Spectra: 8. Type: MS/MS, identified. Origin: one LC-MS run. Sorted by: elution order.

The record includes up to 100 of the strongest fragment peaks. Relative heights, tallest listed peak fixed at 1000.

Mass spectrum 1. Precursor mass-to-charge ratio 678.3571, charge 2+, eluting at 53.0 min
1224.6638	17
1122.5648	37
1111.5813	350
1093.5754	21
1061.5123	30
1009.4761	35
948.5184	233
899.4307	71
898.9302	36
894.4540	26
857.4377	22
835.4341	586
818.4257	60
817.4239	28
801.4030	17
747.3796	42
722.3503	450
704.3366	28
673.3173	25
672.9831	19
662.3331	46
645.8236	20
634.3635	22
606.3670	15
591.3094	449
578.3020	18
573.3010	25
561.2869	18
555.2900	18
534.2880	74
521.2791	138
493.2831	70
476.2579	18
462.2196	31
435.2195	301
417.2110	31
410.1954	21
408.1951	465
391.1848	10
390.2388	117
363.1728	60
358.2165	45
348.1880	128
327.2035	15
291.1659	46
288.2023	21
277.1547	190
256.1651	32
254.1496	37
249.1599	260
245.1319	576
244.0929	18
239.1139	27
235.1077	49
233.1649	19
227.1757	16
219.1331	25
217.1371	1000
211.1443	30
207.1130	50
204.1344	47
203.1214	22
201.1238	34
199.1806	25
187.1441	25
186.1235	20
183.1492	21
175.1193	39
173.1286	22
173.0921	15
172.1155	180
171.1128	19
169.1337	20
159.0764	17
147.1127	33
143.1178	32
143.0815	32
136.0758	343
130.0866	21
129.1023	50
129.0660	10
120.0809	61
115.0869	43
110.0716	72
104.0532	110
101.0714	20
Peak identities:
y1 +K: 147.1127
y2 +G: 204.1344
y3 +S: 291.1659
y4 +G: 348.1880
y5 +S: 435.2195
y6 +V: 534.2880
y7 +G: 591.3094
y8 +M: 722.3503
y9 +L: 835.4341
y10 +I: 948.5184
y11 +Y: 1111.5813
y12 +I: 1224.6638
b2 +MI: 245.1319
b3 +Y: 408.1951
b4 +I: 521.2791
b5 +L: 634.3635
y1-18: 129.1023
y1-17: 130.0866
y2-18: 186.1235
y5-18: 417.2110
y7-18: 573.3010
y8-18: 704.3366
y9-18: 817.4239
y11-18: 1093.5754
a2: 217.1371
a4: 493.2831
a5: 606.3670
int. IL-28: 199.1806
int. IL: 227.1757
int. IY-28: 249.1599
int. IY: 277.1547
int. ILM: 358.2165
int. IYI: 390.2388
immonium M: 104.0532
immonium Y: 136.0758
Likeliest peptide: MIYILMGVSGSGK, probability 0.99
Formula: C60H102N14O17S2
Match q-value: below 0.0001

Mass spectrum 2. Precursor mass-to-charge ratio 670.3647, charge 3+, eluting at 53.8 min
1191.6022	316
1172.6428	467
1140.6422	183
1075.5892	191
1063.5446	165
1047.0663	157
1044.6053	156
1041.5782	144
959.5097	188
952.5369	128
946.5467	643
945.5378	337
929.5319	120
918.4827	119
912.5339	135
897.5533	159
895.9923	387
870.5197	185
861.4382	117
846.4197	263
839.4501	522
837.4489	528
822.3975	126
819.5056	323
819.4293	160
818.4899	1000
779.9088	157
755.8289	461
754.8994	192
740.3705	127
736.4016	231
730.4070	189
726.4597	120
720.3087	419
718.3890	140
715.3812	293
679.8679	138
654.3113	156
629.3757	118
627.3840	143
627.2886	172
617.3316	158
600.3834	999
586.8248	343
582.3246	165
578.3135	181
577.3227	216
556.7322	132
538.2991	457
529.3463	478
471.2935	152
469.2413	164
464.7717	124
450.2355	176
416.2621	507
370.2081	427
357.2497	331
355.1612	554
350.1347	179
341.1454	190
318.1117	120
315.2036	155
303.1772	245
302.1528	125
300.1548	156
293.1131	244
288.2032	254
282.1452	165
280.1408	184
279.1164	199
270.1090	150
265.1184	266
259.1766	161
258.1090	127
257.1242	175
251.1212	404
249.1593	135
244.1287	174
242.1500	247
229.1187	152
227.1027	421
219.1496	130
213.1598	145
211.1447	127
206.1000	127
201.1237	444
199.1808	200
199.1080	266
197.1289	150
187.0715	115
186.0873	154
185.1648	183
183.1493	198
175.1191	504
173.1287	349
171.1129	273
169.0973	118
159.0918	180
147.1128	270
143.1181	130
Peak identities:
y1 +R: 175.1191
y2 +Q: 303.1772
y3 +I: 416.2621
y4 +L: 529.3463
y5 +A: 600.3834
y7 +FA: 818.4899
y8 +Q: 946.5467
y9 +E: 1075.5892
y10 +P: 1172.6428
y10^2: 586.8248
b2 +IG: 171.1129
b3 +A: 242.1500
b4 +Q: 370.2081
b6 +PA: 538.2991
b8 +PT: 736.4016
b9 +T: 837.4489
b11 +PE: 1063.5446
b12 +Q: 1191.6022
y10-17^2: 578.3135
b5-17: 450.2355
b8-18: 718.3890
b9-18: 819.4293
a2: 143.1181
int. GAQ: 257.1242
int. PTT-18: 282.1452
int. PTT: 300.1548
int. PEQ: 355.1612
int. PTTPEQ: 654.3113
Likeliest peptide: IGAQPAPTTPEQFAALIQR, probability 0.99
Formula: C90H145N25O27
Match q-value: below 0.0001

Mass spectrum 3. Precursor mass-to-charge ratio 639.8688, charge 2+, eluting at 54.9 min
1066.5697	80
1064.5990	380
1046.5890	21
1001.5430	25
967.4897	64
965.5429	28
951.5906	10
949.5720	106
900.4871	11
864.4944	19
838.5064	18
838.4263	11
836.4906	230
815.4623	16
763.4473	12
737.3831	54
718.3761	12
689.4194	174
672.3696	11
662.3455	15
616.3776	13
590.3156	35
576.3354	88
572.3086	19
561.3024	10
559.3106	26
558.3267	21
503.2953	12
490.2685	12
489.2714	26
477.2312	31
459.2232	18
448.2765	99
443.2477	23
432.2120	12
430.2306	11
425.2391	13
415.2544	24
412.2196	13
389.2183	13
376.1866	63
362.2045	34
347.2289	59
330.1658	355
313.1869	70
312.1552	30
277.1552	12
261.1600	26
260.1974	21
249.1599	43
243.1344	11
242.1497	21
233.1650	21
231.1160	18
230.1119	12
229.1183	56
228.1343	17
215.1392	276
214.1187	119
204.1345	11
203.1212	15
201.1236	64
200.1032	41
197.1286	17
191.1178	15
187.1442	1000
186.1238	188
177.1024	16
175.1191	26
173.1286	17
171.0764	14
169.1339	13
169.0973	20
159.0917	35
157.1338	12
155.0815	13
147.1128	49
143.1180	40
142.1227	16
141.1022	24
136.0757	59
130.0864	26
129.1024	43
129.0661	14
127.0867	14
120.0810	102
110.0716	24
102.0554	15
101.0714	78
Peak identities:
y1 +K: 147.1128
y2 +L: 260.1974
y3 +S: 347.2289
y4 +T: 448.2765
y5 +Q: 576.3354
y6 +L: 689.4194
y7 +F: 836.4906
y8 +L: 949.5720
y9 +D: 1064.5990
b2 +TL: 215.1392
b3 +D: 330.1658
b4 +L: 443.2477
b5 +F: 590.3156
y1-18: 129.1024
y1-17: 130.0864
y5-18: 558.3267
y5-17: 559.3106
y9-18: 1046.5890
b2-18: 197.1286
b3-18: 312.1552
b4-18: 425.2391
b5-18: 572.3086
a2: 187.1442
a4: 415.2544
int. SL-28: 173.1286
int. SL: 201.1236
int. LD: 229.1183
int. QT: 230.1119
int. LF-28: 233.1650
int. LQ: 242.1497
int. LF: 261.1600
int. DLF: 376.1866
int. FLQ: 389.2183
int. LQTS: 430.2306
int. LDLF: 489.2714
int. FLQT: 490.2685
immonium Q: 101.0714
immonium F: 120.0810
Likeliest peptide: TLDLFLQTSLK, probability 0.99
Formula: C59H99N13O18
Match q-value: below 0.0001
Another precursor seems to contribute: GAALTTFISLAGR/2 at m/z 639.36, with b2 129.0661, y1 175.1191, b3 200.1032, b4 313.1869, y5 503.2953, y6 616.3776, y7 763.4473, y8 864.4944, y9 965.5429

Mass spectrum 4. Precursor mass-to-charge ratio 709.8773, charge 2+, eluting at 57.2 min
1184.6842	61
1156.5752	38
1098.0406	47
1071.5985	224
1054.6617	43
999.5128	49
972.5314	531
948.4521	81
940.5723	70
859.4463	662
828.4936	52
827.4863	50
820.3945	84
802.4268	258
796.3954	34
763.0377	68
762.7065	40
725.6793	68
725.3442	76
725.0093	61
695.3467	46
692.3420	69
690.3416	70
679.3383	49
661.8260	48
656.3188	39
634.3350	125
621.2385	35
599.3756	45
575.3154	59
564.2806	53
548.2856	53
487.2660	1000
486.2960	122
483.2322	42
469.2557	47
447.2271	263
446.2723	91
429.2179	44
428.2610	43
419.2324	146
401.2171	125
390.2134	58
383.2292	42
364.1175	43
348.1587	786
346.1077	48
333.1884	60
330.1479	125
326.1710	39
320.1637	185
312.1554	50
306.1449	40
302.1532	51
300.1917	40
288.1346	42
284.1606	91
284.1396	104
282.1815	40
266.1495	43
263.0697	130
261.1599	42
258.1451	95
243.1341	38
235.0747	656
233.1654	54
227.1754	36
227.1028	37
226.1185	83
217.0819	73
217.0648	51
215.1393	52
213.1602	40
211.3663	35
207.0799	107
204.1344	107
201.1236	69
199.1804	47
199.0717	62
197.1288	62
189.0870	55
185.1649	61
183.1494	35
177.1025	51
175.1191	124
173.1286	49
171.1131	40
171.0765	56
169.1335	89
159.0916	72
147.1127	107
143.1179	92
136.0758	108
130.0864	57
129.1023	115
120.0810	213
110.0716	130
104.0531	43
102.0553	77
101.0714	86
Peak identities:
y1 +K: 147.1127
y2 +G: 204.1344
y3 +W: 390.2134
y4 +P: 487.2660
y5 +F: 634.3350
y7 +PA: 802.4268
y8 +G: 859.4463
y9 +L: 972.5314
y10 +V: 1071.5985
y11 +L: 1184.6842
b2 +M[Oxidation]S: 235.0747
b3 +L: 348.1587
b4 +V: 447.2271
y1-18: 129.1023
y1-17: 130.0864
y4-18: 469.2557
b2-64: 171.0765
b2-18: 217.0648
b3-64: 284.1606
b3-18: 330.1479
b4-64: 383.2292
b4-18: 429.2179
a2: 207.0799
a3: 320.1637
a4: 419.2324
int. LG-28: 143.1179
int. LG: 171.1131
int. SL-28: 173.1286
int. LV-28: 185.1649
int. SL: 201.1236
int. LV: 213.1602
int. GPA: 226.1185
int. SLV-18: 282.1815
int. PW: 284.1396
int. SLV: 300.1917
int. PAFPWG: 656.3188
immonium M: 104.0531
immonium F: 120.0810
immonium W: 159.0916
Likeliest peptide: M[Oxidation]SLVLGPAFPWGK, probability 0.99
Formula: C68H103N15O16S
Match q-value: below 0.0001

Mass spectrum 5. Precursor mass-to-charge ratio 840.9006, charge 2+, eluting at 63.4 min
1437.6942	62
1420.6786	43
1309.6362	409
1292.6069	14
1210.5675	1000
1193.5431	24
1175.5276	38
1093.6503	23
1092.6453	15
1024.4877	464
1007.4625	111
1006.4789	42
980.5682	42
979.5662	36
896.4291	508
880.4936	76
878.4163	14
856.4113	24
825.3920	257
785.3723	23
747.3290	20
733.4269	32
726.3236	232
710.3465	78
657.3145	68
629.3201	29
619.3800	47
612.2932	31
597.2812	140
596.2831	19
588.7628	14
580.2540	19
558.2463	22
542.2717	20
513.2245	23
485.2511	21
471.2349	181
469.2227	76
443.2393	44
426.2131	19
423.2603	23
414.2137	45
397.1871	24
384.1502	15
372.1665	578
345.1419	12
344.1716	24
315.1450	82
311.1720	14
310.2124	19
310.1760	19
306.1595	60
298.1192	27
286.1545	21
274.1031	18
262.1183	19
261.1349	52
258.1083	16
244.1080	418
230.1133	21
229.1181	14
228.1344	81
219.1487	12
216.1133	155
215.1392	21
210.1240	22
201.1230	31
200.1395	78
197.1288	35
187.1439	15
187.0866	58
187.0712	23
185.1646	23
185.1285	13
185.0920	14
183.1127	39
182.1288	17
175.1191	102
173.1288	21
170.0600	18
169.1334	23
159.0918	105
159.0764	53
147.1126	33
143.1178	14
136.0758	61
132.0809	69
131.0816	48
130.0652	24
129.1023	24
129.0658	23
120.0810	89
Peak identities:
y1 +R: 175.1191
y2 +M: 306.1595
y3 +Y: 469.2227
y4 +Q: 597.2812
y5 +E: 726.3236
y6 +V: 825.3920
y7 +A: 896.4291
y8 +Q: 1024.4877
y9 +W: 1210.5675
y10 +V: 1309.6362
y11 +Q: 1437.6942
b2 +GW: 244.1080
b3 +Q: 372.1665
b4 +V: 471.2349
b5 +W: 657.3145
b6 +Q: 785.3723
b7 +A: 856.4113
y4-17: 580.2540
y7-18: 878.4163
y8-18: 1006.4789
y8-17: 1007.4625
y9-17: 1193.5431
y10-17: 1292.6069
y11-17: 1420.6786
y11-18^2: 710.3465
a2: 216.1133
a3: 344.1716
a4: 443.2393
a5: 629.3201
int. QV-28: 200.1395
int. VE-28: 201.1230
int. QV: 228.1344
int. VE: 229.1181
int. EQ-28: 230.1133
int. EQ: 258.1083
int. VW: 286.1545
int. WQ: 315.1450
int. WQV: 414.2137
int. VWQA: 485.2511
int. QVWQ: 542.2717
immonium Y: 136.0758
immonium W: 159.0918
Likeliest peptide: GWQVWQAVEQYMR, probability 0.99
Formula: C77H109N21O20S
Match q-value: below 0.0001

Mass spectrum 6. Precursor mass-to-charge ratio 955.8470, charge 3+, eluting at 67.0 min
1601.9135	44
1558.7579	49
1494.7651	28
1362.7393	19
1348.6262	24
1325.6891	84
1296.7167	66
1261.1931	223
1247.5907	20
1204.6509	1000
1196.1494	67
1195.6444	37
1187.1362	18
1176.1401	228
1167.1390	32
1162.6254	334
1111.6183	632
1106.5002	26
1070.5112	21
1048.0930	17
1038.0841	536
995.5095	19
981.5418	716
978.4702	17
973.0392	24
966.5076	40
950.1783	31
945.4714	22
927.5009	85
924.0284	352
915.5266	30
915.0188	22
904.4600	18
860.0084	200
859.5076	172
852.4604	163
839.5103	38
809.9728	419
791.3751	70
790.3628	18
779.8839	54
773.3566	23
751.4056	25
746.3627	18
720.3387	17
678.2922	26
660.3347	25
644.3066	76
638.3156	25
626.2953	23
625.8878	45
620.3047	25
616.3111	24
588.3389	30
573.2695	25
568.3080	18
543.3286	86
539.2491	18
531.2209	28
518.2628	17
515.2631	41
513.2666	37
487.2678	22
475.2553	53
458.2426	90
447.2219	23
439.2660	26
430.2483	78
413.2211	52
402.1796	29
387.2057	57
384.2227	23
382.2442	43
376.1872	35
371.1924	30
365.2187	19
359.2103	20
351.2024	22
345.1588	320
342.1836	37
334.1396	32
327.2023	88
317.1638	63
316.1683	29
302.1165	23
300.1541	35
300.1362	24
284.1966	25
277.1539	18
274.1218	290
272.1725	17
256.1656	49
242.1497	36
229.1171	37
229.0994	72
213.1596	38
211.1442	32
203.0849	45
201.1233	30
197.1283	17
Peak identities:
y8: 839.5103
y12^2: 625.8878
y16^2: 809.9728
y17^2 +V: 859.5076
y18^2 +E: 924.0284
y19^2 +D: 981.5418
y20^2 +I: 1038.0841
y21^2 +F: 1111.6183
y22^2 +E: 1176.1401
y23^2 +G: 1204.6509
y24^2 +L: 1261.1931
y25^2 +A: 1296.7167
b3 +AAM: 274.1218
b4 +A: 345.1588
b5 +L: 458.2426
b6 +G: 515.2631
b7 +E: 644.3066
b8 +F: 791.3751
b9 +I: 904.4600
b12 +DEV: 1247.5907
y16-17: 1601.9135
y18-18^2: 915.0188
y22-18^2: 1167.1390
y23-18^2: 1195.6444
b7-18: 626.2953
a4: 317.1638
a5: 430.2483
a6: 487.2678
a7: 616.3111
p-17^3: 950.1783
int. VP: 197.1283
int. ID-28: 201.1233
int. AM: 203.0849
int. VL: 213.1596
int. ID: 229.1171
int. ALG: 242.1497
int. AAL: 256.1656
int. LGE: 300.1541
int. MAL: 316.1683
int. GEF: 334.1396
int. ALGE: 371.1924
int. FID: 376.1872
int. AMAL: 387.2057
int. LGEF: 447.2219
y17^2 isotope: 860.0084
y18-18^2 isotope: 915.5266
y23-18^2 isotope: 1196.1494
Likeliest peptide: AAMALGEFIDEVPAAEAALRPVLVQAGR, probability 0.90
Formula: C127H209N35O38S
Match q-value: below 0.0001

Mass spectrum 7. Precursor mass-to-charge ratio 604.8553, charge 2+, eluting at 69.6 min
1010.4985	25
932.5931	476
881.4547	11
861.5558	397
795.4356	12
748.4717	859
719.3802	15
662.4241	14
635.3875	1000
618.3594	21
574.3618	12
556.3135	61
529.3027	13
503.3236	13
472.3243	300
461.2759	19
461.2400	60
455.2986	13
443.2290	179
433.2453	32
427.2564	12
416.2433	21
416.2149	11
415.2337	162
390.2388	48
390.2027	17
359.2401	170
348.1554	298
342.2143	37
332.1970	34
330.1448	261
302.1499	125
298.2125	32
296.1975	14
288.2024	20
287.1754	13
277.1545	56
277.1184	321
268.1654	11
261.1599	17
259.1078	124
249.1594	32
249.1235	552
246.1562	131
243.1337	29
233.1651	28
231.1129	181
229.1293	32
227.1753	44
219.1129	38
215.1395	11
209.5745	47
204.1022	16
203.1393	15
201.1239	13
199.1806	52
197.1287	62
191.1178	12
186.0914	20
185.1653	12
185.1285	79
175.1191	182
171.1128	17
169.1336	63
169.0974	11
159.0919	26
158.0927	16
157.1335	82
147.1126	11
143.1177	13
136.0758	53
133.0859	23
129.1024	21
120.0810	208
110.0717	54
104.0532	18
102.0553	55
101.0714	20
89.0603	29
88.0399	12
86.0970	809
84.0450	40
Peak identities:
y1 +R: 175.1191
y2 +A: 246.1562
y3 +L: 359.2401
y4 +L: 472.3243
y5 +Y: 635.3875
y6 +L: 748.4717
y7 +L: 861.5558
y8 +A: 932.5931
b2 +EF: 277.1184
b3 +A: 348.1554
b4 +L: 461.2400
y1-17: 158.0927
y2-17: 229.1293
y3-17: 342.2143
y4-17: 455.2986
y5-17: 618.3594
b2-18: 259.1078
b3-18: 330.1448
b4-18: 443.2290
b5-18: 556.3135
b6-18: 719.3802
a1: 102.0553
a2: 249.1235
a4: 433.2453
int. AL-28: 157.1335
int. AL: 185.1285
int. FA-28: 191.1178
int. LL-28: 199.1806
int. FA: 219.1129
int. LL: 227.1753
int. LY-28: 249.1594
int. LY: 277.1545
int. ALL: 298.2125
int. FAL: 332.1970
int. LLY: 390.2388
int. ALLY: 461.2759
int. LLYL: 503.3236
immonium E-18: 84.0450
immonium L/I: 86.0970
immonium F: 120.0810
immonium Y: 136.0758
Likeliest peptide: EFALLYLLAR, probability 0.99
Formula: C59H93N13O14
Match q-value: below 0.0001

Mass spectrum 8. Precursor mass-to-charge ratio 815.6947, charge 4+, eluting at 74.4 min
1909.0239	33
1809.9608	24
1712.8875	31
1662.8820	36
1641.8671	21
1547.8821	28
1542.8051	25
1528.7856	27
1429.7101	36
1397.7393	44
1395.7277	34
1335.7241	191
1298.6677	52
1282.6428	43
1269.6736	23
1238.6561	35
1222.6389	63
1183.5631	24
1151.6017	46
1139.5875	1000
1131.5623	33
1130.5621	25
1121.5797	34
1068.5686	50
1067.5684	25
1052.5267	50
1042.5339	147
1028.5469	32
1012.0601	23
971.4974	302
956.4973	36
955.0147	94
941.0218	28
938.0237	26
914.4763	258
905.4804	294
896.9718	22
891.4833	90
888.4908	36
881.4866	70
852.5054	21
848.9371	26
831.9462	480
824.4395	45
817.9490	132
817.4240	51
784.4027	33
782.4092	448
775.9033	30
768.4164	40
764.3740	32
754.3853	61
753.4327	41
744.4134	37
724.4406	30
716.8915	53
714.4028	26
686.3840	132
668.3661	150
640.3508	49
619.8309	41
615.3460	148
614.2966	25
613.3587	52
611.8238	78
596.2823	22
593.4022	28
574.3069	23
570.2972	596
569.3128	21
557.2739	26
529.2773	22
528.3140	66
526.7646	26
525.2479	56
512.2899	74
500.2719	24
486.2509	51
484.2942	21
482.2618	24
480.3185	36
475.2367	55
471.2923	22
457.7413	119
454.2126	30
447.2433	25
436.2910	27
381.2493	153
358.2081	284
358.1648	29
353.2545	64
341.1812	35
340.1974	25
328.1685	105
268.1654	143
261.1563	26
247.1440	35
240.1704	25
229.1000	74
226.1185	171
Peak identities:
y2 +NK: 261.1563
y3 +P: 358.2081
y4 +L: 471.2923
y5 +G: 528.3140
y6 +S: 615.3460
y7 +A: 686.3840
y8 +M: 817.4240
y9 +P: 914.4763
y9^2: 457.7413
y10 +G: 971.4974
y10^2: 486.2509
y11 +A: 1042.5339
y12 +P: 1139.5875
y12^2: 570.2972
y13 +V: 1238.6561
y13^2: 619.8309
y17: 1712.8875
b5: 480.3185
b6 +L: 593.4022
b7 +M: 724.4406
b9 +GA: 852.5054
b15: 1547.8821
b17^2 +PM: 888.4908
b18^2 +V: 938.0237
y3-18: 340.1974
y3-17: 341.1812
y7-18: 668.3661
y12-18: 1121.5797
int. PAG: 226.1185
int. PM: 229.1000
int. VF: 247.1440
int. PGL: 268.1654
int. PMV: 328.1685
int. PGLL: 381.2493
int. PAGPM: 454.2126
int. PMVF: 475.2367
int. PGLLM: 512.2899
int. PAGPMA: 525.2479
int. PMASGL: 557.2739
int. PGLLMG: 569.3128
int. PMVFV: 574.3069
Likeliest peptide: IVPGLLMGALQFGHLPMVFVPAGPMASGLPNK, probability 0.99
Formula: C152H243N37O36S3
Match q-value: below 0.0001

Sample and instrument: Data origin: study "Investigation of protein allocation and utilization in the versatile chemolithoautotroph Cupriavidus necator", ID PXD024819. Sample source (organism): Cupriavidus necator H16. The sample: strain: H16 (DSM 428); genome: GCA_000009285.2; material: whole cells; setting: chemostat steady state; medium: minimal medium, ammonium limitation (fructose carbon source); dilution rate: 0.20 per hour. Cleaved with trypsin. The peptide ions were fragmented by HCD; the mass spectrometer was Q Exactive HF.